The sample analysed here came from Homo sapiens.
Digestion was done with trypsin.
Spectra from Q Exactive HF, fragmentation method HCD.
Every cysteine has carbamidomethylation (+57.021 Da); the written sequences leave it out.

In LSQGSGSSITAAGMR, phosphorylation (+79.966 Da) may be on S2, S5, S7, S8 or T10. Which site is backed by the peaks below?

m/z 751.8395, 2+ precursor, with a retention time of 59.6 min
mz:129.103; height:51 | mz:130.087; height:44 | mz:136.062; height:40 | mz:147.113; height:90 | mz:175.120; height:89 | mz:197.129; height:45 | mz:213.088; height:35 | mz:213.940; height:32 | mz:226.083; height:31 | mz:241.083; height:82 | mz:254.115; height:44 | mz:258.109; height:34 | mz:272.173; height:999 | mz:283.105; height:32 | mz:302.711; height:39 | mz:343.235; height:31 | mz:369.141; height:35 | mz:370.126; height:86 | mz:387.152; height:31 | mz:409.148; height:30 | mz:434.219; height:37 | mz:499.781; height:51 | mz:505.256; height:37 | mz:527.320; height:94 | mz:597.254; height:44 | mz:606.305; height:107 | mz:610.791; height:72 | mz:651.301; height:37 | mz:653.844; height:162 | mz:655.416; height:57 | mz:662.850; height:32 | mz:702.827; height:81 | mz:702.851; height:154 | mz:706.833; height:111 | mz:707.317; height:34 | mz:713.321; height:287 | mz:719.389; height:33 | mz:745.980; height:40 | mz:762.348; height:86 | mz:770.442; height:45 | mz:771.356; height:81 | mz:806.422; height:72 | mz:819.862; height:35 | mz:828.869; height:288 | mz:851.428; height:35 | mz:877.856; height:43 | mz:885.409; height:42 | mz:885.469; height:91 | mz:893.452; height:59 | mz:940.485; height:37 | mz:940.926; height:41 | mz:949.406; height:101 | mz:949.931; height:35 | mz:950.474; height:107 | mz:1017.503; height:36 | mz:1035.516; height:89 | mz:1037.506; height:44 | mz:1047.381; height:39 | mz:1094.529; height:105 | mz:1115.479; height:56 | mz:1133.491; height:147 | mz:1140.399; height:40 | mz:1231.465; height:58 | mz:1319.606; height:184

Ion(s) b3 at 409.148, y11 at 1037.506 and y12 at 1094.529: match for S2, no match for S5. S2 fits y9 at 893.452, y10 at 950.474 and y12 at 1094.529; the alternative, S7, fails to. For y8 at 806.422, y10 at 950.474 and y12 at 1094.529, S2 gives a match and placement on S8 gives none. The modification is on S2: LS[Phospho]QGSGSSITAAGMR.

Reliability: 99%
Interpreted peaks: 702.85 is prec-H3PO4²⁺; 606.31 is y6; 950.47 is y10; 1094.53 is y12; 175.12 is y1; 806.42 is y8; 893.45 is y9; 1037.51 is y11; 434.22 is y4; 505.26 is y5; 719.39 is y7; 409.15 is b3